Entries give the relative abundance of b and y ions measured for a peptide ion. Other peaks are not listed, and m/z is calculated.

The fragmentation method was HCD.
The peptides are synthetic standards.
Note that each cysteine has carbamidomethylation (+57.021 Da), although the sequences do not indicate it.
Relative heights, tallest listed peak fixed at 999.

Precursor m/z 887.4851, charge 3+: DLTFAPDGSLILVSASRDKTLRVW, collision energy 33
205.097 37 y1
229.118 182 b2
330.166 202 b3
477.234 27 b4
548.271 47 b5
659.865 13 y11^2
709.399 26 y12^2
765.941 37 y13^2
802.493 62 y6
822.483 26 y14^2
879.025 21 y15^2
922.541 15 y16^2
951.052 211 y17^2
1008.565 68 y18^2
1057.092 999 y19^2
1092.610 265 y20^2
1166.145 156 y21^2
1216.668 58 y22^2

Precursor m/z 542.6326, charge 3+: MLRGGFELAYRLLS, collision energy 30
106.050 137 y1
201.120 34 b3^2
219.134 47 y2
245.132 37 b2
361.713 30 y6^2
396.197 172 b7^2
452.739 89 b8^2
488.319 126 y4
515.276 44 b5
647.840 362 b11^2
651.382 806 y5
662.344 292 b6
691.383 73 y12^2
704.382 385 b12^2
722.420 930 y6
747.925 79 y13^2
760.924 284 b13^2
791.387 999 b7
835.504 261 y7
904.471 204 b8
975.508 32 b9

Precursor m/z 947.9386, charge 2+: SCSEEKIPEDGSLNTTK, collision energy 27
147.113 15 y1
248.070 41 b2
248.160 34 y2
335.102 17 b3
349.208 26 y3
463.251 39 y4
464.145 55 b4
593.187 123 b5
651.849 15 y12^2
663.367 8 y6
716.370 19 y13^2
720.389 142 y7
721.282 115 b6
780.891 11 y14^2
824.407 60 y15^2
834.366 667 b7
904.423 13 y16^2
931.419 18 b8
1060.462 21 b9
1061.511 999 y10
1174.595 175 y11
1175.489 84 b10
1302.690 61 y12
1431.733 26 y13
1546.669 15 b14
1647.717 29 b15
1748.764 8 b16

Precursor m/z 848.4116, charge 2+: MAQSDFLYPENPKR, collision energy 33
175.119 163 y1
203.085 62 b2
331.143 107 b3
400.267 139 y3
418.175 24 b4
514.310 131 y4
533.202 69 b5
643.352 46 y5
680.271 53 b6
740.405 999 y6
747.373 27 y12^2
782.891 22 y13^2
793.355 44 b7
903.468 566 y7
956.418 19 b8
1016.552 297 y8
1163.621 217 y9
1278.648 107 y10
1365.680 236 y11
1493.738 11 y12

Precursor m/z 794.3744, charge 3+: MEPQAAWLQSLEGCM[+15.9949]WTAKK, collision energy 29
147.113 149 y1
261.090 575 b2
275.208 123 y2
346.245 76 y3
447.293 95 y4
499.233 95 y8^2
563.755 104 y9^2
633.372 56 y5
663.813 48 y11^2
727.842 118 y12^2
780.407 170 y6
784.384 216 y13^2
877.424 271 y14^2
912.942 270 y15^2
940.438 118 y7
948.461 798 y16^2
997.459 446 y8
1012.490 147 y17^2
1061.016 999 y18^2
1125.538 80 y19^2
1126.502 311 y9
1239.586 80 y10
1326.618 236 y11
1454.677 122 y12
1567.761 42 y13

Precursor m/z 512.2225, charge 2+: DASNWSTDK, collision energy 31
147.113 132 y1
187.071 527 b2
262.140 135 y2
274.103 80 b3
318.653 10 y5^2
363.187 217 y3
375.674 7 y6^2
419.190 21 y7^2
450.219 478 y4
574.226 27 b5
636.299 433 y5
750.342 333 y6
837.374 999 y7
908.411 9 y8

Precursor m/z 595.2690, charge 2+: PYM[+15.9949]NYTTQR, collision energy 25
175.119 118 y1
261.123 603 b2
303.178 85 y2
404.225 186 y3
408.159 422 b3
465.211 147 y7^2
505.273 498 y4
522.202 126 b4
546.743 505 y8^2
668.336 264 y5
685.265 126 b5
782.379 760 y6
786.313 39 b6
929.415 999 y7
1015.419 27 b8
1092.478 369 y8

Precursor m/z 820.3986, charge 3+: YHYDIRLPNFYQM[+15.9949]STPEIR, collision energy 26
175.119 88 y1
288.203 132 y2
301.130 927 b2
464.193 160 b3
481.248 101 b7^2
514.298 138 y4
529.775 38 b8^2
570.771 30 y9^2
579.220 98 b4
586.796 25 b9^2
615.346 44 y5
660.330 132 b10^2
692.304 26 b5
702.378 120 y6
741.862 122 b11^2
749.853 32 y12^2
805.891 100 b12^2
806.395 133 y13^2
848.405 30 b6
849.413 145 y7
879.409 63 b13^2
884.446 96 y14^2
940.988 320 y15^2
961.489 52 b7
973.449 31 b15^2
977.472 105 y8
998.501 314 y16^2
1080.033 999 y17^2
1140.535 36 y9
1172.585 38 b9
1319.653 48 b10